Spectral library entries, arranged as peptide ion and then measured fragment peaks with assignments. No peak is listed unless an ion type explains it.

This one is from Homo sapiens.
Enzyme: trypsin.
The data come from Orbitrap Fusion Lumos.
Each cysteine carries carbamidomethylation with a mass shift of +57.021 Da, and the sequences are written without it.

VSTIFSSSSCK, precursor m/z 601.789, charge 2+
120.081 4 F immonium
129.103 7 y1-H2O
133.044 3 C(cam) immonium
147.113 5 y1
159.113 11 a2
169.098 4 b2-H2O
187.109 11 b2
187.145 21 internal-TI-CO
197.129 9 internal-TI-H2O
215.140 7 internal-TI
270.146 39 b3-H2O
288.157 7 b3
307.146 9 y2
383.231 7 b4-H2O
394.177 9 y3
449.238 3 internal-STIF
481.209 8 y4
499.735 8 y9-H2O²⁺
568.244 15 y5
655.274 44 y6
784.333 7 y7-H2O
802.343 100 y7
915.428 22 y8
1016.474 22 y9
1103.508 17 y10
Confidence: secure

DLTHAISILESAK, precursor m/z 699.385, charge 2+
102.055 7 E immonium
110.071 59 H immonium
129.102 27 y1-H2O
130.086 19 y1-NH3
147.113 34 y1
181.108 5 internal-HA-CO
200.140 5 y2-H2O
201.123 44 a2
209.103 17 internal-HA
211.119 8 internal-TH-CO
218.150 25 y2
229.118 24 b2
239.115 21 internal-TH
243.132 5 internal-LE
305.182 41 y3
310.149 14 internal-THA
312.156 10 b3-H2O
322.188 7 y6-NH3²⁺
330.166 12 b3
416.212 8 y4-H2O
423.235 7 internal-LTHA
434.224 18 y4
439.231 13 a4
449.215 16 b4-H2O
467.224 29 b4
510.268 17 a5
520.251 6 b5-H2O
534.806 77 y10²⁺
538.261 53 b5
547.307 22 y5
585.330 37 y11²⁺
623.353 9 a6
641.870 6 y12²⁺
651.343 27 b6
660.394 10 y6
690.380 13 parent-H2O²⁺
690.877 14 parent-NH3²⁺
720.367 13 b7-H2O
738.378 16 b7
747.423 49 y7
833.453 31 b8-H2O
851.471 13 b8
860.509 73 y8
931.544 100 y9
964.555 15 b9
1068.595 33 y10
1093.586 9 b10
1162.600 8 b11-H2O
1169.661 11 y11
1233.639 5 b12-H2O
Confidence: secure